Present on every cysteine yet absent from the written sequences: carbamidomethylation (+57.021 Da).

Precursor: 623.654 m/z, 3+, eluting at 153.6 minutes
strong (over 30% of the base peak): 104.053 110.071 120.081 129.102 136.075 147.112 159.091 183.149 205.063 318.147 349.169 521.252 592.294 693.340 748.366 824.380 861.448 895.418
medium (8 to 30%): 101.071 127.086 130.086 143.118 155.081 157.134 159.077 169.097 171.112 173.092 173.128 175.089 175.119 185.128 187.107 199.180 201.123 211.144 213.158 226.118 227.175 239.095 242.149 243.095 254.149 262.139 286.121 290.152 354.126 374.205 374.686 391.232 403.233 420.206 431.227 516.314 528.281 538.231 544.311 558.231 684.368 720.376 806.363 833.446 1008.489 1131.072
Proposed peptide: M(+15.99)GLPIYGIIAM(+15.99)TATAADK
Probability: 99%
Modifications: oxidation on M1 and oxidation on M11; Molecular formula: C82H137N19O26S2; Share of listed intensity explained: 46%; Backbone bonds with an ion: 9 of 17; Source protein: Fatty acid synthase subunit alpha (DASC09_027220, A0AAV5QKT0); Neutral mass: 1867.940 Da; Residues the ladder does not order: M1-G2, P4-I5, Y6-G7, M11-A16
Fragment matches: 136.075 Y immonium; 748.366 b7; 129.102 y1-H2O; 895.418 y9; 318.147 b3; 824.380 y8; 205.063 b2; 147.112 y1; 104.053 M immonium; 861.448 b8; 254.149 b3-CH4SO; 130.086 y1-NH3; 262.139 y2; 528.281 b5; 431.227 int(PIYG); 290.152 a3; 684.368 b7-CH4SO; 720.376 a7; 544.311 int(PIYGI); 806.363 y8-H2O; 374.205 int(PIY)

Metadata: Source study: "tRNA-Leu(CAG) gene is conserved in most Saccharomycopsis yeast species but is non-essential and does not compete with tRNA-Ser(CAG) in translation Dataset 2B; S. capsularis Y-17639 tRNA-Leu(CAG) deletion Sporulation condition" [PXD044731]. The sample was obtained from Saccharomycopsis capsularis. Experimental condition: strain: NRRL Y-17639; genotype: tRNA-Leu(CAG) deletion; material: cells; treatment: sporulation condition; medium: YM agar; time: 24 days at 25 °C. Digested with trypsin. Which instrument and fragmentation? Q Exactive and HCD.